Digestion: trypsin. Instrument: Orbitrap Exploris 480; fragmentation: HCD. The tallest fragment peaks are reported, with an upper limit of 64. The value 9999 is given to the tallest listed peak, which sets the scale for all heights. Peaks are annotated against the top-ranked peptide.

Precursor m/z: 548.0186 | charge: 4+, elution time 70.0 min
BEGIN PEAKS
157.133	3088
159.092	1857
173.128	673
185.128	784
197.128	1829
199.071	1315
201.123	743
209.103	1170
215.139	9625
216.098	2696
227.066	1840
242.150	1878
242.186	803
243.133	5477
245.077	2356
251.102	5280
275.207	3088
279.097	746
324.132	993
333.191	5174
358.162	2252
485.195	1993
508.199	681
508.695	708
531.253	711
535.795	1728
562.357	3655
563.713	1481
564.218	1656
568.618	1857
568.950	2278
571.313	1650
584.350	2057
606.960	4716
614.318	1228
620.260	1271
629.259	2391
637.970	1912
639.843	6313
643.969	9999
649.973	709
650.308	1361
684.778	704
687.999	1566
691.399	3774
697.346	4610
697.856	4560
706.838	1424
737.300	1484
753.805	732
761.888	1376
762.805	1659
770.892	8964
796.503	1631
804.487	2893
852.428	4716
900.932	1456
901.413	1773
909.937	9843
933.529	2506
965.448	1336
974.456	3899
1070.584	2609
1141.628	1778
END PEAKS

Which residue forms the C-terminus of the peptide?
Lysine, i.e. K.

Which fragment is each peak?
275.207 = y(2)+, 562.357 = y(5)+, 691.399 = y(6)+, 804.487 = y(7)+, 933.529 = y(8)+, 1070.584 = y(9)+, 535.795 = y(9)++, 1141.628 = y(10)+, 571.313 = y(10)++, 639.843 = y(11)++, 770.892 = y(13)++, 852.428 = y(14)++, 568.618 = y(14)+++, 909.937 = y(15)++, 606.960 = y(15)+++, 974.456 = y(16)++, 649.973 = y(16)+++, 242.150 = b(3)+, 761.888 = y(13)-H2O++, 900.932 = y(15)-H2O++, 965.448 = y(16)-H2O++, 157.133 = internal AL-CO, 173.128 = internal SL-CO, 185.128 = internal AL, 201.123 = internal SL, 209.103 = internal HA, 215.139 = internal LE-CO, 227.066 = internal ED-H2O, 242.186 = internal LK, 243.133 = internal LE, 245.077 = internal ED, 251.102 = internal DY-CO, 279.097 = internal DY, 324.132 = internal DHA, 358.162 = internal LED, 568.950 = y(14)+++ M+1, 650.308 = y(16)+++ M+1

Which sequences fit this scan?
GALEDYFDHAHELESSLKK [0.99]

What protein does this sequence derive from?
UTP--glucose-1-phosphate uridylyltransferase (Pden_2297, A1B4E4), residues 63 to 81.

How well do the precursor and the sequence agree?
Calculation gives m/z 548.0182, hence an error of +0.7 ppm.

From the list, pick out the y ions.
y2, y5, y6, y7, y8, y9, y10, y11, y13, y14, y15 and y16.